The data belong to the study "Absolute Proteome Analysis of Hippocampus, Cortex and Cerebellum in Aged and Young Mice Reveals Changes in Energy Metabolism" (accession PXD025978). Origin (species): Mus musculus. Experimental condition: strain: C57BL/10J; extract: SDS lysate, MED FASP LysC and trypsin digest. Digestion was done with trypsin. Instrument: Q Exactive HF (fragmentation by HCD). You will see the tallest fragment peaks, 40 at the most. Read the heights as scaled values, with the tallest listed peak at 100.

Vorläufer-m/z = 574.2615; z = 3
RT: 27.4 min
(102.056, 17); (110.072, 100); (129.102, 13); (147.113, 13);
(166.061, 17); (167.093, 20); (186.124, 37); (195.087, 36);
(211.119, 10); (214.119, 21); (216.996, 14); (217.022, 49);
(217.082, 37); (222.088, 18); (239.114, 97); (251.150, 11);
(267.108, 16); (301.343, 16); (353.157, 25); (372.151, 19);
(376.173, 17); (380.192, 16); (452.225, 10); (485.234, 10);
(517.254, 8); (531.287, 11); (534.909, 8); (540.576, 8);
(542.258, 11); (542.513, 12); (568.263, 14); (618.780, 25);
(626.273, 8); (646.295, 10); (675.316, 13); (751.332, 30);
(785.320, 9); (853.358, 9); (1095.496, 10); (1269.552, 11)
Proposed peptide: THNVCASASVHEIHES (90%)
Modifications: none; Precursor error: -0.5 ppm; Explained intensity: 69%; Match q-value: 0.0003; From protein: Centriole, cilia and spindle-associated protein (Ccsap, Q8QZT2); Protein positions: 183-198; Protein's organism: Mus musculus; Precursor neutral mass: 1719.763 Da; Order taken from the database: C5-A6, S7-V10, H11-E12, H14-S16
Peak identities:
- immonium E, 102.056
- immonium H, 110.072
- internal NV-CO, 186.124
- a2, 211.119
- internal NV, 214.119
- y2-H2O, 217.082
- b2, 239.114
- internal IH, 251.150
- internal HE, 267.108
- b3, 353.157
- y3, 372.151
- y6^2, 376.173
- internal HEI, 380.192
- b4, 452.225
- y4, 485.234
- internal HEIH, 517.254
- y15^3, 540.576
- precursor-H2O^3, 568.263
- b12^2, 618.780
- b6, 626.273
- b13^2, 675.316
- y6, 751.332
- b9-H2O, 853.358
- y10, 1095.496
- y12, 1269.552